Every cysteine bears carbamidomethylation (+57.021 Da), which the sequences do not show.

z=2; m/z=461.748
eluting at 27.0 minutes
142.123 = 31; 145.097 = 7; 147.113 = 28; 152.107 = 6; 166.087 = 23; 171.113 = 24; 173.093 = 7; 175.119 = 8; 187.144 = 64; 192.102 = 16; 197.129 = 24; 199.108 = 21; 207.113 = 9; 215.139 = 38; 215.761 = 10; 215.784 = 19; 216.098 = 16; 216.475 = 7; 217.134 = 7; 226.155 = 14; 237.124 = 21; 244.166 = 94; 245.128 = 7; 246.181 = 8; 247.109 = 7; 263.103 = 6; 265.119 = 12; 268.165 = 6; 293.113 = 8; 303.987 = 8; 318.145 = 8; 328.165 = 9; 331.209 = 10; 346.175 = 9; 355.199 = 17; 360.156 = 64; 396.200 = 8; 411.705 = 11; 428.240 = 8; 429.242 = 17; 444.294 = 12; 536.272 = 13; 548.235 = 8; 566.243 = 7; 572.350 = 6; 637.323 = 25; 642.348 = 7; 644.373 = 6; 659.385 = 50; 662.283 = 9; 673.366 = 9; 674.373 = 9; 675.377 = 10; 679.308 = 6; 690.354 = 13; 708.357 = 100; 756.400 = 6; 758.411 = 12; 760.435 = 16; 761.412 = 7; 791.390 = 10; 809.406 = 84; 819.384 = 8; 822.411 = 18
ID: ITATYEPK, probability 99%
Monoisotopic mass: 921.4807 Da
Intensity explained: 50%
Backbone bonds with an ion: 6 of 7
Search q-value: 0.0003
Protein match: Basement membrane-specific heparan sulfate proteoglycan core protein (LAMA1, F1MEG3)
Taxon: Bos taurus
Observed mass: 921.481 Da
Residues the ladder does not order: Y5-E6
Labelled peaks: 145.097: int TA-28; 147.113: y1; 173.093: int TA; 187.144: a2; 197.129: b2-18; 215.139: b2; 226.155: y2-18; 237.124: int TY-28; 244.166: y2; 247.109: int TY-18; 265.119: int TY; 268.165: b3-18; 293.113: int YE; 355.199: y3-18; 396.200: y7-18(2+); 536.272: y4; 637.323: y5; 708.357: y6; 791.390: y7-18; 809.406: y7

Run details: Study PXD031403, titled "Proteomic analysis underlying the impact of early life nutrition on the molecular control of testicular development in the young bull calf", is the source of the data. In terms of species, the sample is from Bos taurus. The proteins underwent trypsin digestion. MS/MS on Q Exactive, fragmentation by HCD.